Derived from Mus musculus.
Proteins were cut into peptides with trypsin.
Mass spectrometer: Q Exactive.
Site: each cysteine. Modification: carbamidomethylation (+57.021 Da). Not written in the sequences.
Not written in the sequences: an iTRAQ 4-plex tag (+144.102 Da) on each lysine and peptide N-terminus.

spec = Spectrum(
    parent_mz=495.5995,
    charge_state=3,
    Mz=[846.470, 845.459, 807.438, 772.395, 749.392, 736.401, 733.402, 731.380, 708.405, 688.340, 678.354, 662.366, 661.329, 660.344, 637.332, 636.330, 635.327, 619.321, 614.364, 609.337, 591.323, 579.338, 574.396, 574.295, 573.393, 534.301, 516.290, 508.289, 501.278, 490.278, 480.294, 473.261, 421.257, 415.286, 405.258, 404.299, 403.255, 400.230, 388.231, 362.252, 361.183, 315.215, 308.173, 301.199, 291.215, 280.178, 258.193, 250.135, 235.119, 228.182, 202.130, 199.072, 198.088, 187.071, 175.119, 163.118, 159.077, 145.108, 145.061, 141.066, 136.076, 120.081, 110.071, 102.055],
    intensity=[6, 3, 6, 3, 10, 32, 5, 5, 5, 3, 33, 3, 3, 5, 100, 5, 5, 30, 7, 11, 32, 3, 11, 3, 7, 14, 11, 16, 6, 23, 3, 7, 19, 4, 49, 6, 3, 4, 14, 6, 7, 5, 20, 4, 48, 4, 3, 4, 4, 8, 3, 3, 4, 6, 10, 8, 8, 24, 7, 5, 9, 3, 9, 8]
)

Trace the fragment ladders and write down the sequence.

The neutral mass is 1483.777 Da for the 3+ precursor at m/z 495.5995.

y ions: C-terminus first, starting mass water plus a proton (19.018):
y1 291.215: +272.197 = K(+144.10)
y2 405.258: +114.043 = N
y3 534.301: +129.043 = E
y4 591.323: +57.022 = G
y5 678.354: +87.031 = S
y6 749.392: +71.038 = A
Step from the final y ion to the whole peptide (MH+): 735.39 = a gap, not read here

We read the b series from the N-terminus, starting from a proton (1.007):
b1 308.173: +307.166 = Y with the terminal +144.10
b2 421.257: +113.084 = L/I
b3 508.289: +87.032 = S
b4 637.332: +129.043 = E
b5 736.401: +99.069 = V
b6 807.438: +71.037 = A

So the match is YLSEVASGENK, and its mass works out to 1483.776 Da. These steps cannot tell L from I.

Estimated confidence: 99%
Peaks accounted for:
102.06 → imm E
136.08 → imm Y
141.07 → AS-H2O internal
145.06 → SG internal
145.11 → tag ion
159.08 → AS internal
187.07 → GE internal
280.18 → a1
291.22 → y1
308.17 → b1
388.23 → y2-NH3
405.26 → y2
421.26 → b2
480.29 → a3
490.28 → b3-H2O
508.29 → b3
516.29 → y3-H2O
534.30 → y3
574.30 → y4-NH3
591.32 → y4
609.34 → a4
619.32 → b4-H2O
637.33 → b4
660.34 → y5-H2O
661.33 → y5-NH3
678.35 → y5
708.41 → a5
731.38 → y6-H2O
736.40 → b5
749.39 → y6
807.44 → b6